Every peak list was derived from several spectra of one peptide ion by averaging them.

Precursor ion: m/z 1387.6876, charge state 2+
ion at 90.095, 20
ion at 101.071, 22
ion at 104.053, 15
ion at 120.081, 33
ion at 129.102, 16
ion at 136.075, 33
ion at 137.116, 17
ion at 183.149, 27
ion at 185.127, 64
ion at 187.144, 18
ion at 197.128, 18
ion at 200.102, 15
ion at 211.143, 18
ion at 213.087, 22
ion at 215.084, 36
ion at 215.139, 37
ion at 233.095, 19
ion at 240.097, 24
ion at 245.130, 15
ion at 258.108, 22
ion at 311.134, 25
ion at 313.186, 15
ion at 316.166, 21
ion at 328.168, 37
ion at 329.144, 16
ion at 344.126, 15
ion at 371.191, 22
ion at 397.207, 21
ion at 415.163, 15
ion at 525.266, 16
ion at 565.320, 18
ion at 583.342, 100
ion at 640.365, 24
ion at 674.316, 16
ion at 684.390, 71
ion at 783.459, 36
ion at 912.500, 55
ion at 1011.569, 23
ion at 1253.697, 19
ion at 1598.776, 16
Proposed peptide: MTLEQALEFIDDDELVEVTPTSIR(+10) (prob. 90%)
Modified residues: a heavy SILAC label on R24
Theoretical neutral mass: 2773.3607 Da
Explained intensity: 72%
Backbone bonds with an ion: 10 of 23
From protein: Large ribosomal subunit assembly factor BipA (bipA, P0DTT0)
Taxon: Escherichia coli
Stretches of unproven order: M1-T2, L3-A6, L7-I10, E14-L15, P20-I23
Labelled peaks:
y5 583.342
y6 684.390
y1 185.127
y8 912.500
int TL 215.139
b3-H2O 328.168
b2-H2O 215.084
y7 783.459
Imm-F 120.081
int EQA-H2O 311.134
int EQ-H2O 240.097
y9 1011.569
int LEQ 371.191
Imm-Q 101.071
int EQ 258.108
b2 233.095
y11 1253.697
int TL-CO 187.144
int TL-H2O 197.128
b6 674.316
y14 1598.776
int EQA 329.144
int QA 200.102
Imm-M 104.053
int QAL 313.186

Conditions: Organism: Escherichia coli. Frag. method: HCD.